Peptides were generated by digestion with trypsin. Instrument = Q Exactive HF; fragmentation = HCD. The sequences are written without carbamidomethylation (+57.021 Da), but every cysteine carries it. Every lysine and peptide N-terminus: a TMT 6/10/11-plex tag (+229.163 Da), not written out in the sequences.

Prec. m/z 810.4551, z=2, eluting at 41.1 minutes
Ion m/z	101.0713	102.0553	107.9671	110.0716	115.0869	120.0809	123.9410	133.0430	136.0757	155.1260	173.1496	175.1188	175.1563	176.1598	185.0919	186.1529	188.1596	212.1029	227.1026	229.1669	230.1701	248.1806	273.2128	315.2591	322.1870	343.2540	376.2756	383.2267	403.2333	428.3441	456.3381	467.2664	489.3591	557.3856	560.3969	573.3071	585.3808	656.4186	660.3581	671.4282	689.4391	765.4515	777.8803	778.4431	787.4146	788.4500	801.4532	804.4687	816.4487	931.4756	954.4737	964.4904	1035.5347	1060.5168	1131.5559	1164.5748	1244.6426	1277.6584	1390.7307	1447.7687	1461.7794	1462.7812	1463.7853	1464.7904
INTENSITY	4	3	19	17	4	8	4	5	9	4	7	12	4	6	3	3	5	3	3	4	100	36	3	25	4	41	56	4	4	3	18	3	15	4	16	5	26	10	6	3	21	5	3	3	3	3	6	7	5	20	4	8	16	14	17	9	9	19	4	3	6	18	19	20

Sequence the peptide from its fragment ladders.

With m/z 810.4551 and charge 2+, the precursor has a neutral mass of 1618.896 Da.

y ladder as read from the C-terminus, with water plus a proton (19.018) as the base:
y1 376.2756: +357.2578 = K(+229.16)
y2 489.3591: +113.0835 = L/I
y3 560.3969: +71.0378 = A
y4 689.4391: +129.0422 = E
y5 804.4687: +115.0296 = possibly D
y6 964.4904: +160.0217 = C(+57.02)
y7 1035.5347: +71.0443 = A
y8 1164.5748: +129.0401 = E
y9 1277.6584: +113.0836 = L/I
Step from the final y ion to the whole peptide (MH+): 342.24 = L/I with the terminal +229.16

In the b series, reading runs from the N-terminus and begins at a proton (1.007):
b1 343.2540: +342.2467 = L/I with the terminal +229.16
b2 456.3381: +113.0841 = L/I
b3 585.3808: +129.0427 = E
b4 656.4186: +71.0378 = A
b5 816.4487: +160.0301 = C(+57.02)
b6 931.4756: +115.0269 = possibly D
b7 1060.5168: +129.0412 = E
b8 1131.5559: +71.0391 = A
b9 1244.6426: +113.0867 = L/I
Taking water and the last b ion from MH+ leaves 357.25 = K(+229.16)

Sequence with mass gaps: LLEAC<115.0269>EALK. Read L as L or I.

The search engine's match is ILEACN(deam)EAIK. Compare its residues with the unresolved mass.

115.0269 = N(deam) (calculated 115.027)
The peptide's calculated mass is 1618.901 Da.

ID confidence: high, 99%
Labelled peaks: [(102.0553, "Imm-E"), (133.0430, "Imm-C(cam)"), (230.1701, "tag ion"), (315.2591, "a1"), (343.2540, "b1"), (376.2756, "y1"), (428.3441, "a2"), (456.3381, "b2"), (489.3591, "y2"), (557.3856, "a3"), (560.3969, "y3"), (585.3808, "b3"), (656.4186, "b4"), (671.4282, "y4-18"), (689.4391, "y4"), (788.4500, "a5"), (801.4532, "precursor-18^2+"), (804.4687, "y5"), (816.4487, "b5"), (931.4756, "b6"), (964.4904, "y6"), (1035.5347, "y7"), (1060.5168, "b7"), (1131.5559, "b8"), (1164.5748, "y8"), (1244.6426, "b9"), (1277.6584, "y9")]